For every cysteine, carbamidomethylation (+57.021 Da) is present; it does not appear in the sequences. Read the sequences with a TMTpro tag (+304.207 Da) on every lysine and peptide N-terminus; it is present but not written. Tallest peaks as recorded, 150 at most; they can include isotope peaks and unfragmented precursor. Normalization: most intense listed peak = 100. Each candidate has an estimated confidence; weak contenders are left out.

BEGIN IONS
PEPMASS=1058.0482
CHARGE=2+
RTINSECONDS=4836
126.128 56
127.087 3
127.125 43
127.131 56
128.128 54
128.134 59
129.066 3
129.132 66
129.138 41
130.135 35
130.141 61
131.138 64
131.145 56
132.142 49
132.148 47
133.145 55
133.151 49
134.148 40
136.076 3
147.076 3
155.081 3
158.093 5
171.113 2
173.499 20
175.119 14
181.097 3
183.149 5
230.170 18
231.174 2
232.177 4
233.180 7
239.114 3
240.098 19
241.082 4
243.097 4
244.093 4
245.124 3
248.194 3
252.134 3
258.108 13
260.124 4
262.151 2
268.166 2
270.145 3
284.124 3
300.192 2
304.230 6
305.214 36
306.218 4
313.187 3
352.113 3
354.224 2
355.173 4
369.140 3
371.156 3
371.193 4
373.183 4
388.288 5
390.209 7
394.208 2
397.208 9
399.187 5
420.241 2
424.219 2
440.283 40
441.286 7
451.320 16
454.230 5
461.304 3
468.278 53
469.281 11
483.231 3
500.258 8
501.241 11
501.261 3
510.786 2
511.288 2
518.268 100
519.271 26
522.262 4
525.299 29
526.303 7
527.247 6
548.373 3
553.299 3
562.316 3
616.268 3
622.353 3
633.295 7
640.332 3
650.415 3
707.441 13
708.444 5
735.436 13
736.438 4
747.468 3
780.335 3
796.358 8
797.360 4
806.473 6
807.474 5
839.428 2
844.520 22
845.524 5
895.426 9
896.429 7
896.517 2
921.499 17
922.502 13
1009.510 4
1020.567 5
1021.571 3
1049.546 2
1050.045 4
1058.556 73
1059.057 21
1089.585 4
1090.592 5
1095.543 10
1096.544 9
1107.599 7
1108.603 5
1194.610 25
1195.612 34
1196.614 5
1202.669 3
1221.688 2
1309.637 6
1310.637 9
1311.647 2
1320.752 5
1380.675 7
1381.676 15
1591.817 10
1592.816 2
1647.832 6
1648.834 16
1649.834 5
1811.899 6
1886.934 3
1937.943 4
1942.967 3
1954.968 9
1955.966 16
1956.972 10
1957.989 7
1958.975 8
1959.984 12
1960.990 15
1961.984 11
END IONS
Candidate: YGPIADVSIVYDQQSR
Est. probability: 90%
Modified residues: only the fixed ones
Formula: C88[13C]7H148N22[15N]2O30
Backbone bonds with an ion: 15 of 15
Protein: Transformer-2 protein homolog beta (Tra2b, P62997)
Location: 141-156
Observed mass: 2114.082 Da
Explained peaks: 126.128 is reporter ion | 127.087 is int(GP-CO) | 127.125 is reporter ion | 127.131 is reporter ion | 128.128 is reporter ion | 128.134 is reporter ion | 129.132 is reporter ion | 129.138 is reporter ion | 130.135 is reporter ion | 130.141 is reporter ion | 131.138 is reporter ion | 131.145 is reporter ion | 132.142 is reporter ion | 132.148 is reporter ion | 133.145 is reporter ion | 133.151 is reporter ion | 134.148 is reporter ion | 136.076 is Imm-Y | 155.081 is int(GP) | 158.093 is y1-NH3 | 175.119 is y1 | 244.093 is int(DQ) | 245.124 is y2-NH3 | 262.151 is y2 | 268.166 is int(GPI) | 300.192 is int(VSI) | 305.214 is whole tag | 306.218 is whole tag M+1 | 373.183 is y3-NH3 | 390.209 is y3 | 397.208 is int(PIAD) | 440.283 is a1 | 441.286 is a1 M+1 | 468.278 is b1 | 469.281 is b1 M+1 | 500.258 is y4-H2O | 501.241 is y4-NH3 | 501.261 is y4-H2O M+1 | 518.268 is y4 | 519.271 is y4 M+1 | 525.299 is b2 | 526.303 is b2 M+1 | 616.268 is y5-NH3 | 622.353 is b3 | 633.295 is y5 | 707.441 is a4 | 708.444 is a4 M+1 | 735.436 is b4 | 736.438 is b4 M+1 | 796.358 is y6 | 797.360 is y6 M+1 | 806.473 is b5 | 807.474 is b5 M+1 | 895.426 is y7 | 896.429 is y7 M+1 | 921.499 is b6 | 922.502 is b6 M+1 | 1020.567 is b7 | 1021.571 is b7 M+1 | 1049.546 is p-NH3++ | 1050.045 is p-NH3++ M+1 | 1089.585 is b8-H2O | 1090.592 is b8-H2O M+1 | 1095.543 is y9 | 1096.544 is y9 M+1 | 1107.599 is b8 | 1108.603 is b8 M+1 | 1194.610 is y10 | 1195.612 is y10 M+1 | 1196.614 is y10 M+2 | 1202.669 is b9-H2O | 1309.637 is y11 | 1310.637 is y11 M+1 | 1311.647 is y11 M+2 | 1380.675 is y12 | 1647.832 is y15

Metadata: Sample: Rattus norvegicus. Recorded for this sample: material: whole brain. Digestion of the proteins employed trypsin. Setup: Orbitrap Fusion, HCD.